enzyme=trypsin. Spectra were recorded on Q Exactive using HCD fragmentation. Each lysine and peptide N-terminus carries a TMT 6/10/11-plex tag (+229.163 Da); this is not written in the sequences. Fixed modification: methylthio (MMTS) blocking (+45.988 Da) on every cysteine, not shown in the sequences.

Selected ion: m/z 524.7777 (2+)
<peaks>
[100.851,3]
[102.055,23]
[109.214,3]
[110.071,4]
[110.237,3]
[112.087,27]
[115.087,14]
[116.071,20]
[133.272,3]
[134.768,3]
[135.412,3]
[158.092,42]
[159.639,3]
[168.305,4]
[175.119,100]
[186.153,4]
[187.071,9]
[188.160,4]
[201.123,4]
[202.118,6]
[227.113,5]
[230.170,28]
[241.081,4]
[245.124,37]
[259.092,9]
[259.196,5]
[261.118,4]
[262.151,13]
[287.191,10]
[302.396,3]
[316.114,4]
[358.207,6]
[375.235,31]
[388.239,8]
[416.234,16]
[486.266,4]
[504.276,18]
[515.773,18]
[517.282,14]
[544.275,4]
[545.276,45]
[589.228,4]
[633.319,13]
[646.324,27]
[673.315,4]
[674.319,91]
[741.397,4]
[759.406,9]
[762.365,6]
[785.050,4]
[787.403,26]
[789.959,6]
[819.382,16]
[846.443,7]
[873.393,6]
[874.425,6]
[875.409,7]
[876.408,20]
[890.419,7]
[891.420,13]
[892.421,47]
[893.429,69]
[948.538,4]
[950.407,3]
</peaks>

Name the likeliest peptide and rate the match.
- GEEELSR (0.99)

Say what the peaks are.
175.119 (y1), 262.151 (y2), 375.235 (y3), 504.276 (y4), 633.319 (y5), 762.365 (y6), 287.191 (b1), 416.234 (b2), 545.276 (b3), 674.319 (b4), 787.403 (b5), 158.092 (y1-NH3), 245.124 (y2-NH3), 358.207 (y3-NH3), 486.266 (y4-H2O), 259.196 (a1), 388.239 (a2), 517.282 (a3), 646.324 (a4), 759.406 (a5), 515.773 (prec-H2O 2+), 201.123 (LS internal), 241.081 (EE-H2O internal), 259.092 (EE internal), 102.055 (imm E), 112.087 (imm R-NH3), 230.170 (cleaved tag)